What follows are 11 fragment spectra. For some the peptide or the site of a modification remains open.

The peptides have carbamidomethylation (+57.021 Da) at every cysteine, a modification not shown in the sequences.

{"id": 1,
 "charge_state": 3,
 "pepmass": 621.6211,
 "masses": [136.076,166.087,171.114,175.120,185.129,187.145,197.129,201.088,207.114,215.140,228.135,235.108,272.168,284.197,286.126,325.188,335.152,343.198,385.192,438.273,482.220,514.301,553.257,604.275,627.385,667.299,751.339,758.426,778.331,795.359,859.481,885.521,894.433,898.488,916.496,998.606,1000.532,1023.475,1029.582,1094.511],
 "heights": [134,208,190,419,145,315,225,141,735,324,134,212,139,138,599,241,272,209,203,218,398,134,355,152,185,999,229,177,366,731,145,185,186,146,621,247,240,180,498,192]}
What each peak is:
mz,ion
175.12,y1+
335.15,y2+
482.22,y3+
553.26,y4+
667.30,y5+
795.36,y6+
894.43,y7+
1023.48,y8+
1094.51,y9+
235.11,b2+
778.33,y6-NH3+
604.28,b6-H2O+
751.34,b7-H2O+
207.11,a2+
201.09,internal-AE
228.14,internal-VQ
ID: SFTGQTFAEVQNAFCR - very strong, 99%
Modifications: only the fixed ones
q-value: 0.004
Taxon: Streptomyces rimosus
Specificity: one end was not made by the enzyme
Order taken from the database: S1-F2, T3-F7

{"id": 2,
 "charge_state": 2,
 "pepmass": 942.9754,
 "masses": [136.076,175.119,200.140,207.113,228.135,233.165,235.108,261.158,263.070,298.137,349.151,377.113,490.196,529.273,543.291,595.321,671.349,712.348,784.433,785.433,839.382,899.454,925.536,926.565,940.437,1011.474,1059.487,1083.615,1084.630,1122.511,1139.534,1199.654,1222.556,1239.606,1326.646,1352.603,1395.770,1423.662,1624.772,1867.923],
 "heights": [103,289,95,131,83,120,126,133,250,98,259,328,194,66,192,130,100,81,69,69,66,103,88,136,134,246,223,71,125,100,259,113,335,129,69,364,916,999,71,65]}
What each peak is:
mz,ion
175.12,y1+
1083.62,y11+
263.07,b2+
377.11,b3+
490.20,b4+
ID: M(+15.99)DNLPVDGTPLAASPLTR as its M+1 isotope - moderate, 70%; another sequence or form - very weak, 30%

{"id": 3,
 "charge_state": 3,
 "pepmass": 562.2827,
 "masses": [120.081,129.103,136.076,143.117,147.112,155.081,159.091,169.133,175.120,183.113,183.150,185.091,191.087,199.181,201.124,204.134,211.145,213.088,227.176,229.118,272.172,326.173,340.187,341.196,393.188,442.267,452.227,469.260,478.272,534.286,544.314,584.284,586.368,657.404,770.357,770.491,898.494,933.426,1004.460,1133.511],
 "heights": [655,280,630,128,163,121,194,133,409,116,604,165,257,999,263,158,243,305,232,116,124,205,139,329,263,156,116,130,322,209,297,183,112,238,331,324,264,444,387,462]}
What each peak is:
mz,ion
147.11,y1+
204.13,y2+
341.20,y3+
469.26,y4+
584.28,y5+
770.36,y6+
933.43,y7+
1004.46,y8+
1133.51,y9+
227.18,b2+
129.10,y1-H2O+
452.23,y4-NH3+
199.18,a2+
183.15,internal-PI-CO
185.09,internal-DP-CO
201.12,internal-LD-CO
211.15,internal-PI
213.09,internal-DP
229.12,internal-LD
326.17,internal-LDP
340.19,internal-PIE
136.08,imm Y
159.09,imm W
ID: ILDPIEAYWDQHGK - very strong, 99%
Modifications: none
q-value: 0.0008
Taxon: Streptomyces rimosus
Order taken from the database: D3-I5

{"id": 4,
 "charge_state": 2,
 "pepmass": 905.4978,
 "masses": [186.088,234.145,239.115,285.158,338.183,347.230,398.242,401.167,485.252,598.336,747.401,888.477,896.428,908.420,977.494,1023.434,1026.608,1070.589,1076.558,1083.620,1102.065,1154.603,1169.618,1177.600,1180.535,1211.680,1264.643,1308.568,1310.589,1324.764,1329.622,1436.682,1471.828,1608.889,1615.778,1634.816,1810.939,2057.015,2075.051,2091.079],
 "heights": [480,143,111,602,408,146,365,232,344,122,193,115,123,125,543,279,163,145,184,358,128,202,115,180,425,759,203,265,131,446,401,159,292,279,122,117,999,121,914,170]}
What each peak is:
mz,ion
1083.62,y11+
1211.68,y13+
1324.76,y14+
1471.83,y15+
1608.89,y16+
338.18,b3+
485.25,b4+
598.34,b5+
186.09,internal-GAG
ID: TVHFIGAGPGAADLITLR as its M+1 isotope - strong, 90%
Modifications: none
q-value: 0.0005
Taxon: Streptomyces rimosus
Order taken from the database: T1-V2, G6-A7, G8-R18

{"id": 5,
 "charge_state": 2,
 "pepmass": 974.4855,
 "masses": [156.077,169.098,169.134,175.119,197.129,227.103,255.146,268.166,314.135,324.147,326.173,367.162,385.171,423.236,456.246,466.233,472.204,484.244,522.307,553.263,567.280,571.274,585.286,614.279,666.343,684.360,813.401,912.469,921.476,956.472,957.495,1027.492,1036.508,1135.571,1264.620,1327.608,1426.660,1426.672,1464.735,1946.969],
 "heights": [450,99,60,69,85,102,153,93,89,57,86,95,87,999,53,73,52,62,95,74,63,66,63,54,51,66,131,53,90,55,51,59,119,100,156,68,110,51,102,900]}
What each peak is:
mz,ion
156.08,y1+
255.15,y2+
423.24,y4+
522.31,y5+
921.48,y9+
1036.51,y10+
1135.57,y11+
1264.62,y12+
1464.74,y14+
197.13,b2+
326.17,b3+
484.24,b5+
571.27,b6+
684.36,b7+
813.40,b8+
912.47,b9+
1027.49,b10+
1327.61,b13+
1426.67,b14+
466.23,b5-H2O+
553.26,b6-H2O+
666.34,b7-H2O+
169.13,a2+
456.25,a5+
169.10,internal-PA
227.10,internal-PE
268.17,internal-VPA
314.14,internal-PES
385.17,internal-PESA
472.20,internal-PESAS
585.29,internal-PESASI
ID: VPESASIEVDGENVVPAVH - very strong, 98%
Modifications: none
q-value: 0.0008
Taxon: Streptomyces rimosus
Specificity: one end was not made by the enzyme
Order taken from the database: V1-P2, S4-A5, G11-N13, P16-A17

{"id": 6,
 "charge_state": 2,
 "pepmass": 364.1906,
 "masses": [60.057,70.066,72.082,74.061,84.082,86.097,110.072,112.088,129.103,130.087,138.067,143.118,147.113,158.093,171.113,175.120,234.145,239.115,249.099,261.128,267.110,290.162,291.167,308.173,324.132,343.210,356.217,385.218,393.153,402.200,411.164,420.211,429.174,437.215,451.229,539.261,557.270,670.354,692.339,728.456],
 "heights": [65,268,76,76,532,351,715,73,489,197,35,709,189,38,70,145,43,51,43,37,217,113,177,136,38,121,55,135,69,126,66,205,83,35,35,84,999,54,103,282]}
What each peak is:
mz,ion
147.11,y1+
234.15,y2+
291.17,y3+
420.21,y4+
557.27,y5+
670.35,y6+
171.11,b2+
308.17,b3+
437.22,b4+
129.10,y1-H2O+
130.09,y1-NH3+
402.20,y4-H2O+
539.26,y5-H2O+
290.16,b3-H2O+
143.12,a2+
239.12,internal-HE-CO
249.10,internal-HE-H2O
267.11,internal-HE
324.13,internal-HEG
411.16,internal-HEGS
84.08,imm K-NH3
86.10,imm L/I
110.07,imm H
ID: GLHEGSK - very strong, 99%
Modifications: none
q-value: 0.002
Taxon: Streptomyces rimosus
Specificity: one end was not made by the enzyme
Order taken from the database: none

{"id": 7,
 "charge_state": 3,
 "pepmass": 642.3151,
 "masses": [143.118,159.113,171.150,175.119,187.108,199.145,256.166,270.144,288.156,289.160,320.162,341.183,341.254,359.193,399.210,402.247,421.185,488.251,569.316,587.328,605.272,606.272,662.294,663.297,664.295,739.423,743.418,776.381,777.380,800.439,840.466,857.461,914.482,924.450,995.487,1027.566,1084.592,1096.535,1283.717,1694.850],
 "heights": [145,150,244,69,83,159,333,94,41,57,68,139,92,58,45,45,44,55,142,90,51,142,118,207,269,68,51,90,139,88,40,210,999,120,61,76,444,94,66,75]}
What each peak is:
mz,ion
175.12,y1+
399.21,y3+
569.32,y5+
739.42,y7+
840.47,y8+
1694.85,y15+
ID: DNDEDRPELTGLGISHR as its M+1 isotope - moderate, 80%; another sequence or form - very weak, 20%

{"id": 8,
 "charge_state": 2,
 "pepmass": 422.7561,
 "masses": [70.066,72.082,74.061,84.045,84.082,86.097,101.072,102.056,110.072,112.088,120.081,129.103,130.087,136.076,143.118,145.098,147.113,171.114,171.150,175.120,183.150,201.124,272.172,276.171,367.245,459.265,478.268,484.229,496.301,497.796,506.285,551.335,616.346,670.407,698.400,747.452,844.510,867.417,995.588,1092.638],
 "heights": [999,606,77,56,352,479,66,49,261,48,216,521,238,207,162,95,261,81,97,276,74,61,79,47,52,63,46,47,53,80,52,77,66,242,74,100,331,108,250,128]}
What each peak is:
mz,ion
147.11,y1+
478.27,y4+
747.45,y6+
367.25,b3+
551.34,b5+
276.17,b5++
698.40,b6+
129.10,y1-H2O+
130.09,y1-NH3+
183.15,a2+
670.41,a6+
844.51,prec+
70.07,imm P
84.08,imm K-NH3
86.10,imm L/I
112.09,imm R-NH3
120.08,imm F
ID: PLRPSFK - strong, 90%
Modifications: none
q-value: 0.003
Taxon: Streptomyces rimosus
Order taken from the database: L2-R3, P4-S5

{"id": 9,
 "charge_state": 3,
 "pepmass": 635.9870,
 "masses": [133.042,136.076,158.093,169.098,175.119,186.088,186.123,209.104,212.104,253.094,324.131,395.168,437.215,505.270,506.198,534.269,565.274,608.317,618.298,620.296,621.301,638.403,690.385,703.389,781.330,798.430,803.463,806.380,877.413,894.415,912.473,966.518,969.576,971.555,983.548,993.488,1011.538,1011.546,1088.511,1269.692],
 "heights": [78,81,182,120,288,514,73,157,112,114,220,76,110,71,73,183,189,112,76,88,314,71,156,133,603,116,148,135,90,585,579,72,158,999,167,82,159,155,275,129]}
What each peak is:
mz,ion
175.12,y1+
437.22,y3+
534.27,y4+
621.30,y5+
781.33,y6+
894.42,y7+
993.49,y8+
638.40,b6+
798.43,b7+
912.47,b8+
1011.54,b9+
158.09,y1-NH3+
983.55,a9+
133.04,imm C(cam)
ID: IGRPITCNVLCSPFDR as its M+1 isotope - very strong, 99%
Modifications: only the fixed ones
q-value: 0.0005
Taxon: Streptomyces rimosus
Order taken from the database: I1-T6, F14-D15

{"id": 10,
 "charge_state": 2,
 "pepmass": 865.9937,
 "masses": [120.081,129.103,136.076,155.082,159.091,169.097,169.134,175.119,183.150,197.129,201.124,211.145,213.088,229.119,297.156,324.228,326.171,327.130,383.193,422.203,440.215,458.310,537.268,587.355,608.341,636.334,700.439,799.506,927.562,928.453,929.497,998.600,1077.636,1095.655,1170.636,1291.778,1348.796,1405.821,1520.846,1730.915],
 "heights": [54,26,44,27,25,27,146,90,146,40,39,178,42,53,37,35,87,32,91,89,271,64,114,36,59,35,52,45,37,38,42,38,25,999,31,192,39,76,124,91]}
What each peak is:
mz,ion
175.12,y1+
458.31,y4+
587.36,y5+
700.44,y6+
799.51,y7+
927.56,y8+
998.60,y9+
1095.66,y10+
1291.78,y12+
1348.80,y13+
1405.82,y14+
1520.85,y15+
211.15,b2+
326.17,b3+
383.19,b4+
440.22,b5+
537.27,b6+
636.33,b7+
1077.64,y10-H2O+
422.20,b5-H2O+
183.15,a2+
608.34,a7+
155.08,internal-GP
169.10,internal-PA
169.13,internal-PV-CO
197.13,internal-PV
297.16,internal-PAQ
327.13,internal-DGGP
ID: (+26.02)-IADGGPVPAQVLEGLLR - moderate, 80%; another sequence or form - very weak, 20%

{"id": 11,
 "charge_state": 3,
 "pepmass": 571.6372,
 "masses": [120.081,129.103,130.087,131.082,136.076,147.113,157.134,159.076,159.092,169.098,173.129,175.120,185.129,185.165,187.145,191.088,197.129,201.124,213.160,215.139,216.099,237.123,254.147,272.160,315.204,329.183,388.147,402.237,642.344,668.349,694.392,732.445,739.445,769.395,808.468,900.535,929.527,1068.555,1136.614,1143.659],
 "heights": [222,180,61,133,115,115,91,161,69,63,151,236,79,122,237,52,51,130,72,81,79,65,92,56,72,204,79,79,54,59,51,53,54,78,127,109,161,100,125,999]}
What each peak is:
mz,ion
147.11,y1+
315.20,y3+
402.24,y4+
808.47,y8+
1136.61,y12+
642.34,y13++
159.08,b2+
272.16,b3+
129.10,y1-H2O+
130.09,y1-NH3+
201.12,y2-NH3+
254.15,b3-H2O+
131.08,a2+
120.08,imm F
ID: SALSAFGDGVGHVISPAK - strong, 90%
Modifications: none
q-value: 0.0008
Taxon: Streptomyces rimosus
Specificity: one end was not made by the enzyme
Order taken from the database: S1-A2, S4-A5, G7-V10, G11-I14, P16-A17

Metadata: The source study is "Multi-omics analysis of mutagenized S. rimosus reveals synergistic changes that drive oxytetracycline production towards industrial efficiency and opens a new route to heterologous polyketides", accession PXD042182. The sample originates from Streptomyces rimosus subsp. rimosus. Multi-omics comparison of wild-type Streptomyces rimosus with a classical-mutagenesis oxytetracycline hyperproducer, and a derivative in which the oxytetracycline cluster was deleted, grown in mannitol minimal medium. Label-free proteomes were taken during the oxytetracycline production phase (24 h) in biological triplicates. The runs here are MaxQuant peak-list partitions that each contain spectra from all samples. Digestion protease: trypsin. Note that the instrument was Q Exactive HF. Fragments with a clear isotope pattern were recalculated as singly charged ions.